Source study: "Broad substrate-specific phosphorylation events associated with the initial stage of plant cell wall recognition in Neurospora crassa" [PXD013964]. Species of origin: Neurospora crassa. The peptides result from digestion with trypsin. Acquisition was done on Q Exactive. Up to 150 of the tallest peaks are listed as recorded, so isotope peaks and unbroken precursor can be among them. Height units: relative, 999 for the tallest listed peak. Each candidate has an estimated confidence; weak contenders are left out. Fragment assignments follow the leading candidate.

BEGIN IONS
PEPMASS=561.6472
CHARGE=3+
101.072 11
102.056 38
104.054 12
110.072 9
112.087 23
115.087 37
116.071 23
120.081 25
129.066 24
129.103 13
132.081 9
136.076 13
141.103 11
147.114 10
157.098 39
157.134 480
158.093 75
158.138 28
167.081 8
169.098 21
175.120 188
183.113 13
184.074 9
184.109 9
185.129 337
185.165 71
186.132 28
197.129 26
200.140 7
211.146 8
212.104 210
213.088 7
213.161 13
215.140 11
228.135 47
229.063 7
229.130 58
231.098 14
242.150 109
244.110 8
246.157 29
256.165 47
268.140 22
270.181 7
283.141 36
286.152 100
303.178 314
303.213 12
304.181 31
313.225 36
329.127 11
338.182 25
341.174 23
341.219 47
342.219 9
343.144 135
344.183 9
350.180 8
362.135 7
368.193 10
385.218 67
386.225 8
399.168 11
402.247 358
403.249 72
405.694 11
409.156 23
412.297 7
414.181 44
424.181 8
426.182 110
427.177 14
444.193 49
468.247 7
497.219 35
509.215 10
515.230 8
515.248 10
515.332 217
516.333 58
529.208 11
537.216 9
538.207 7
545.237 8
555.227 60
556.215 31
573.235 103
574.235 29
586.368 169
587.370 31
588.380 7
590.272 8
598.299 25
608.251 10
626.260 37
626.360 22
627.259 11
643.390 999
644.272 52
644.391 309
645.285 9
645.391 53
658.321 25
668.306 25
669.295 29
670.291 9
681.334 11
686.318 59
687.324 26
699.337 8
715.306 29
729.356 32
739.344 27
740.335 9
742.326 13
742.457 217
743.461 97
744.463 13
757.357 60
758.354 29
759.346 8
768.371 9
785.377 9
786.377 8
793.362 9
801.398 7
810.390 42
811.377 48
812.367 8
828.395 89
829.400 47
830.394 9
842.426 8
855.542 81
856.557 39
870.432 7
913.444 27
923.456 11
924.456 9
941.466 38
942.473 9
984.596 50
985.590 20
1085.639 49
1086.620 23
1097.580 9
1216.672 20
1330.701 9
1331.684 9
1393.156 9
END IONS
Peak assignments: 101.07 is int GA-CO; 102.06 is immonium E; 104.05 is immonium M; 112.09 is immonium R-NH3; 129.07 is int GA; 129.10 is int VG-CO; 141.10 is int AP-CO; 157.10 is int VG; 157.13 is a(2); 158.09 is y(1)-NH3; 158.14 is a(2) iso1; 169.10 is int AP; 175.12 is y(1); 184.11 is int PN-CO; 185.13 is b(2); 185.17 is int LV-CO; 186.13 is b(2) iso1; 212.10 is int PN; 213.09 is int TE-H2O; 213.16 is int LV; 228.14 is int VGA; 229.13 is y(2)-NH3; 231.10 is int TE; 242.15 is int GAL; 246.16 is y(2); 256.17 is b(3); 270.18 is int LVG; 283.14 is int APN; 286.15 is y(3)-NH3; 303.18 is y(3); 304.18 is y(3) iso1; 341.22 is int LVGA; 342.22 is int LVGA iso1; 343.14 is int PNM; 344.18 is int TEL; 385.22 is y(4)-NH3; 386.23 is y(4)-NH3 iso1; 402.25 is y(4); 403.25 is y(4) iso1; 414.18 is int APNM; 444.19 is int PNMT; 515.33 is y(5); 516.33 is y(5) iso1; 573.24 is int PNMTE; 574.24 is int PNMTE iso1; 586.37 is y(6); 587.37 is y(6) iso1; 598.30 is b(6); 626.36 is y(7)-NH3; 643.39 is y(7); 644.39 is y(7) iso1; 645.39 is y(7) iso2; 681.33 is b(7)-H2O; 686.32 is int PNMTEL; 687.32 is int PNMTEL iso1; 742.46 is y(8); 743.46 is y(8) iso1; 744.46 is y(8) iso2; 810.39 is b(8)-H2O; 828.40 is b(8); 829.40 is b(8) iso1; 855.54 is y(9); 984.60 is y(10); 1085.64 is y(11); 1097.58 is b(11); 1216.67 is y(12)
Interpretation: AIAPNMTELVGALVGAR (confidence 99%)
Mods: none; Chemical formula: C73H127N21O22S; Calculated monoisotopic mass: 1681.9185 Da; Error: +0.7 ppm; Matched intensity: 80%; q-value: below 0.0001; Source protein: Nucleolar protein 58 (nop-58, Q8X066); Precursor neutral mass: 1681.920 Da